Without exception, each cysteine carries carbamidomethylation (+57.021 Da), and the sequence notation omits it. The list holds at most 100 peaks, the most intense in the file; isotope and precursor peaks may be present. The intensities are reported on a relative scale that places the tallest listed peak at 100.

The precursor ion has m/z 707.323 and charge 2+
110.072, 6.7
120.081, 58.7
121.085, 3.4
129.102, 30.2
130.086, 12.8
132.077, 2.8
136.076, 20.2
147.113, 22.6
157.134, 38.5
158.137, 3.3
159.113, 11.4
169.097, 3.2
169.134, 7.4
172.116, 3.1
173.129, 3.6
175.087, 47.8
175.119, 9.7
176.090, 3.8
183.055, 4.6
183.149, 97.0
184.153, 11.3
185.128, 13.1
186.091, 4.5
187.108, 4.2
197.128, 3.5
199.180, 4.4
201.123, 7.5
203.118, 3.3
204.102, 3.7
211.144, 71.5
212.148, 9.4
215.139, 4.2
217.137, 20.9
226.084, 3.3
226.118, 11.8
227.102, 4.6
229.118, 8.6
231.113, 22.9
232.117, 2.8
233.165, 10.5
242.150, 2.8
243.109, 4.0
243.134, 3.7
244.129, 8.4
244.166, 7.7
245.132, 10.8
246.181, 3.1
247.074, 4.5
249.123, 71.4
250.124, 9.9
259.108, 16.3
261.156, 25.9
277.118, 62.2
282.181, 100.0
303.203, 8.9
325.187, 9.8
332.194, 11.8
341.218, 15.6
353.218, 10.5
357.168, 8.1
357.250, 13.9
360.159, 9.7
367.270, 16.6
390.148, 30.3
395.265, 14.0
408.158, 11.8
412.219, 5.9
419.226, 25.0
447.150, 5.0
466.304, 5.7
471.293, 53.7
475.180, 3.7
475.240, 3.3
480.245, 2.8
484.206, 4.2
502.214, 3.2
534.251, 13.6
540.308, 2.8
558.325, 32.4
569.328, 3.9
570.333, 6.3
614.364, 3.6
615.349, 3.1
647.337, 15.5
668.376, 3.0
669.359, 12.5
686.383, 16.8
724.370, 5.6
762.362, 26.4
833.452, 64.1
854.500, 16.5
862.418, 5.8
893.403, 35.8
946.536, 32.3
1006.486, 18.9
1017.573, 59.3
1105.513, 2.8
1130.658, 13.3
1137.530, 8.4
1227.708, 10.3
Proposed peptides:
  EFMLMDLDSANK [99%]
Theoretical neutral mass: 1412.6316 Da
Bonds covered: 10 of 11
Protein: Mediator of DNA damage checkpoint protein 1 (LOC118267629, A0A9R0DN02)
Protein positions: 75-86
Protein's organism: Spodoptera frugiperda
Order not fixed by the main ion series: E1-F2
Peak labels:
ion	m/z
immonium F	120.081
immonium F M+1	121.085
y(1)-H2O	129.102
y(1)-NH3	130.086
y(1)	147.113
y(2)-NH3	244.129
a(2)	249.123
a(2) M+1	250.124
b(2)-H2O	259.108
y(2)	261.156
b(2)	277.118
y(3)	332.194
int LMD	360.159
b(3)-H2O	390.148
b(3)	408.158
y(4)	419.226
y(5)	534.251
y(6)	647.337
y(7)	762.362
y(8)	893.403
y(9)	1006.486
y(10)	1137.530

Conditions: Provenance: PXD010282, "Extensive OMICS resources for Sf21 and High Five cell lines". Species in the dataset: Spodoptera frugiperda and Trichoplusia ni. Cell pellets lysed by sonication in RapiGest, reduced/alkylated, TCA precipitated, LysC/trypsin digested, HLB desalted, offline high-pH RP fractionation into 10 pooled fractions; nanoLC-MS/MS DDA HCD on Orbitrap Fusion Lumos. Experimental condition: strain: Sf21; material: cells; extract: tryptic peptides, high pH reversed-phase prefractionated; method: MaxQuant Andromeda peak list, HCD FTMS. Protease for the digest: trypsin. The software merged each recognised isotope cluster into one peak at charge 1.